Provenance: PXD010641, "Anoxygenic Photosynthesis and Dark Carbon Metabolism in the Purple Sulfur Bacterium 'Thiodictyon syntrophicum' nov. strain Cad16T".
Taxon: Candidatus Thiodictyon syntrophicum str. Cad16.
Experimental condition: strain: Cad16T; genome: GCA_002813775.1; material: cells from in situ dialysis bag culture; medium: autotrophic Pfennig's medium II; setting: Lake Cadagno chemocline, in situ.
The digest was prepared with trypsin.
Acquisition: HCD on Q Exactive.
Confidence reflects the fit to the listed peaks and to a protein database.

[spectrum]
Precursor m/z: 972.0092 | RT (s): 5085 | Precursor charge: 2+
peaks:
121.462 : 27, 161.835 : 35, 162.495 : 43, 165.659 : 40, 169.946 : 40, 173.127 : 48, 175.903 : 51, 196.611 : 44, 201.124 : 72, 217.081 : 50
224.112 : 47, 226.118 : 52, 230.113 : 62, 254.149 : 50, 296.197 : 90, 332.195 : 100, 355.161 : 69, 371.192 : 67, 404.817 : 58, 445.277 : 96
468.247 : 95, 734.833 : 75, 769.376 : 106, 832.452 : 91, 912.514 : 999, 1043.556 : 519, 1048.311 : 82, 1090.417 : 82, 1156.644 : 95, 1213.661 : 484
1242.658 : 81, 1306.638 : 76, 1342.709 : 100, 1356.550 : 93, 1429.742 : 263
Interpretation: LSLAESEGLMPQELINAK (prob. 0.99)
Modifications: none
Molecular formula: C84H143N21O29S
Calculated mass: 1942.0081 Da
Precursor mass error: -2.2 ppm
Matched intensity: 75%
Backbone bonds with an ion: 9 of 17
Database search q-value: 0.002
From protein: DNA-directed RNA polymerase subunit beta (rpoB, A0A2K8U4H5)
Taxon: Candidatus Thiodictyon
Residues the ladder does not order: L1-S2, L3-E5, P11-L14, N16-K18
Ions assigned: [(173.127, "a(2)"), (201.124, "b(2)"), (217.081, "ES internal"), (226.118, "PQ internal"), (296.197, "b(3)-H2O"), (332.195, "y(3)"), (355.161, "PQE internal"), (371.192, "QEL internal"), (445.277, "y(4)"), (468.247, "PQEL internal"), (769.376, "b(8)-H2O"), (912.514, "y(8)"), (1043.556, "y(9)"), (1156.644, "y(10)"), (1213.661, "y(11)"), (1342.709, "y(12)"), (1429.742, "y(13)")]